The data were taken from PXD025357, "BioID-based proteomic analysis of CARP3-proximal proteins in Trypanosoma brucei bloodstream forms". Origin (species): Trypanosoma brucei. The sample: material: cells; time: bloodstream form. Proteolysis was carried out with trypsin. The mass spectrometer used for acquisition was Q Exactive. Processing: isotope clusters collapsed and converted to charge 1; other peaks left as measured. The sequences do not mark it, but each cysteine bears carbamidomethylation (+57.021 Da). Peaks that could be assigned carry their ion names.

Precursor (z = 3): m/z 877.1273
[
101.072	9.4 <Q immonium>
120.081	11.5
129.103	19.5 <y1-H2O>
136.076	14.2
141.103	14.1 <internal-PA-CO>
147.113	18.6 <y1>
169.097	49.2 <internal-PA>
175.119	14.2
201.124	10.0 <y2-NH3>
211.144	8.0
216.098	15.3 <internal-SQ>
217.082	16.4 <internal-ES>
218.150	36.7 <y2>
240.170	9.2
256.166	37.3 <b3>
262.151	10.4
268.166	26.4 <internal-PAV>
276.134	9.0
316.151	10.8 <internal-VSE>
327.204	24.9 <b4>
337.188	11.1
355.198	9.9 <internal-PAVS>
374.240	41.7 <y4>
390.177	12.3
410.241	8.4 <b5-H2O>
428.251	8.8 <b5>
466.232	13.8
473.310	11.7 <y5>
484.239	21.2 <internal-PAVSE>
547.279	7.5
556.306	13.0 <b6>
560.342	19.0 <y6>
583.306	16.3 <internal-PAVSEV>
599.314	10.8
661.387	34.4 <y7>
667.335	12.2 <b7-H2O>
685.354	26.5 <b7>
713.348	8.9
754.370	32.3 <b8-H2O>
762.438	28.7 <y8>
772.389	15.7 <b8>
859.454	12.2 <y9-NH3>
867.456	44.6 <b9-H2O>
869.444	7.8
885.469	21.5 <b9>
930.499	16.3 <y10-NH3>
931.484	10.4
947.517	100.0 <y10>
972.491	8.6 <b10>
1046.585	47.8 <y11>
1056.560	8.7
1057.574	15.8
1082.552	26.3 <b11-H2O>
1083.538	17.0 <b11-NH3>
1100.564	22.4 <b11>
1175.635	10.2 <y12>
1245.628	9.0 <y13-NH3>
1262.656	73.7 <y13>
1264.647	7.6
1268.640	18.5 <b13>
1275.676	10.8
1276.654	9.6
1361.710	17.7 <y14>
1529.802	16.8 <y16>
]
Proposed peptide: AALATQESISQPAVSEVANTTSVGVAK (prob. 99%)
Mods: none
Formula: C111H189N31O42
Calculated mass: 2628.3606 Da
Precursor mass error: -0.2 ppm
Intensity explained: 83%
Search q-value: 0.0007
From protein: Flagellar attachment zone protein 1 conserved domain-containing protein (1F7.250, Q586D0)
Precursor neutral mass: 2628.360 Da
Order not shown by the fragments: A1-L3, P12-A13, A18-N19, G24-V25